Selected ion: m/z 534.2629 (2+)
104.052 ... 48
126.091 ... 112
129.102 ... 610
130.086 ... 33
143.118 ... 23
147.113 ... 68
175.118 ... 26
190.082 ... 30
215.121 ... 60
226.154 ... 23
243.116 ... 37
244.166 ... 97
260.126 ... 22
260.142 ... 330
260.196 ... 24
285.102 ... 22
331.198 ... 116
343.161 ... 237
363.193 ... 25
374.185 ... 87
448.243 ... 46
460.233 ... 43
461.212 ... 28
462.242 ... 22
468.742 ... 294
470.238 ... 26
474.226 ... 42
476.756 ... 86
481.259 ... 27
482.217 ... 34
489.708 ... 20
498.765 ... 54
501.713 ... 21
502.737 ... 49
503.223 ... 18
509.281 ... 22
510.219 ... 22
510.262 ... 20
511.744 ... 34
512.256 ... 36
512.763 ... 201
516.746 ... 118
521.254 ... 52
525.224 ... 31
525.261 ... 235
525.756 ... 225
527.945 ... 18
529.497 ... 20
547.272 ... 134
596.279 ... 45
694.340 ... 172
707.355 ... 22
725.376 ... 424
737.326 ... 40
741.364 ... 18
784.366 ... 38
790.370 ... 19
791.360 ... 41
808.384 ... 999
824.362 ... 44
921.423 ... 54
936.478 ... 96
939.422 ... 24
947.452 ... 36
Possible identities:
* MKNFSESPK (0.99)
Theoretical neutral mass: 1066.5117 Da
Mass error: -0.5 ppm
Intensity explained: 59%
Neutral mass: 1066.511 Da
Assignments: Imm-M (104.052), y1-H2O (129.102), y1-NH3 (130.086), y1 (147.113), y2-H2O (226.154), b2-NH3 (243.116), y2 (244.166), b2 (260.142), y3 (331.198), b3 (374.185), b8^2 (461.212), y8^2 (468.742), b4 (521.254), parent-H2O^2 (525.261), y5 (547.272), y6 (694.340), b6 (737.326), y7-H2O (790.370), y7-NH3 (791.360), y7 (808.384), b7 (824.362), y8 (936.478)

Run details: The sample: run type: standard. The technique used to fragment the peptides was HCD. The sample consists of synthetic peptides.